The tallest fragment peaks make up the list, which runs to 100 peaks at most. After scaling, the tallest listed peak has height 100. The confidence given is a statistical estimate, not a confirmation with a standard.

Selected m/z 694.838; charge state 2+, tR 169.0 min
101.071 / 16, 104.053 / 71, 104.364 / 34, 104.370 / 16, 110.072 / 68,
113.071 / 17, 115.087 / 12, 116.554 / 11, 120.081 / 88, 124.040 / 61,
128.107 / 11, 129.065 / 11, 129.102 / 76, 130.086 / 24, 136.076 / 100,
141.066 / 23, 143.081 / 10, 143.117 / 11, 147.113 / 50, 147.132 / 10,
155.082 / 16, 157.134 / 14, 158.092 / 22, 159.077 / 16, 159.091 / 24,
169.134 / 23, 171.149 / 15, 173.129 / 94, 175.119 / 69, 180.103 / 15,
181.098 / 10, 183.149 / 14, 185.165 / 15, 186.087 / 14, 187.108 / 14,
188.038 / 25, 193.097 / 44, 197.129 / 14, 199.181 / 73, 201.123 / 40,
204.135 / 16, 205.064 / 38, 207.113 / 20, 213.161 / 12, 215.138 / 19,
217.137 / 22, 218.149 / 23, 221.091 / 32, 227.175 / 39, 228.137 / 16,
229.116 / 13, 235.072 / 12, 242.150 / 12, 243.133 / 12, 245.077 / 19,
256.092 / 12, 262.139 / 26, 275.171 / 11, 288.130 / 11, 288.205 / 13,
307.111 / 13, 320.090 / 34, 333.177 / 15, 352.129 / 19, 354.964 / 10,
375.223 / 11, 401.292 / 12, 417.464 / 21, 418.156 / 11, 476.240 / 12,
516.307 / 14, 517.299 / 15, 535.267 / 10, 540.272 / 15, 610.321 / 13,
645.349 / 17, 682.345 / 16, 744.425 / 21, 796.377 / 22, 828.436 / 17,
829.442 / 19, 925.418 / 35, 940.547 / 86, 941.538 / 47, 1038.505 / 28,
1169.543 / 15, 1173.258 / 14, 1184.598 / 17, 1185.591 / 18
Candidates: {"GM[+15.9949]DEPVVEDILR": "99%"}
Modifications: oxidation on M2 | Intensity explained: 20% | Cleavages seen: 9 of 11 | Protein: Molybdopterin oxidoreductase (L490_1927, A0ABR4RCN0) | Protein's organism: Bordetella bronchiseptica | Residues the ladder does not order: G1-M2, P5-V6
Peak annotations: 104.05 -> imm(M); 141.07 -> b2-CH4SO+; 158.09 -> y1-NH3+; 175.12 -> y1+; 205.06 -> b2+; 256.09 -> b3-CH4SO+; 288.21 -> y2+; 320.09 -> b3+; 401.29 -> y3+; 516.31 -> y4+; 645.35 -> y5+; 744.43 -> y6+; 940.55 -> y8+; 1184.60 -> y10+
Probably mixed in: GYMLENFGTAMR, charge 2, m/z 695.32; its peaks: 221.09 -> b2+; 535.27 -> y5+; 796.38 -> y7+; 925.42 -> y8+; 1038.51 -> y9+; 1169.54 -> y10+

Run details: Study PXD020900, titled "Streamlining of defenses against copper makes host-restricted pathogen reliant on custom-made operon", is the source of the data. Sample organism: Bordetella bronchiseptica. Sample conditions: material: cells; medium: Stainer-Scholte medium. The digestion used trypsin. Instrument: Q Exactive.